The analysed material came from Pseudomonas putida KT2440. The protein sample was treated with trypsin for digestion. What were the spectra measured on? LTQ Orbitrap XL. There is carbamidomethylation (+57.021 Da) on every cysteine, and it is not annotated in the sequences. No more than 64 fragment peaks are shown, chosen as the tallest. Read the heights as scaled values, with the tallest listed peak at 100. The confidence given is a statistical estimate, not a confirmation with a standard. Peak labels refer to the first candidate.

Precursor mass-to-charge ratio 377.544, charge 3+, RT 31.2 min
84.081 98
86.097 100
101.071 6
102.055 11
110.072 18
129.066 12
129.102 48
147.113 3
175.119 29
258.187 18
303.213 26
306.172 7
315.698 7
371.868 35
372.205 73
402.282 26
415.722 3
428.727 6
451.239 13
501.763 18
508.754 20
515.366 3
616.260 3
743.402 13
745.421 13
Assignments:
immonium K-NH3 84.081
immonium L/I 86.097
internal-GA-CO 101.071
immonium E 102.055
internal-GA 129.066
y1 175.119
y4++ 258.187
y2 303.213
y5++ 315.698
parent-NH3+++ 371.868
y3 402.282
y7-H2O++ 428.727
y9++ 501.763
y4 515.366
b6 616.260
y6 745.421
Possible peptides:
1. KGAEN[Deamidated]DLVKR	secure, 98%
Modifications: deamidation on N5
Molecular formula: C47H83N15O17
Calculated mass: 1129.6091 Da
Cleavages seen: 7 of 9
Measured neutral mass: 1129.610 Da
Order not shown by the fragments: G2-E4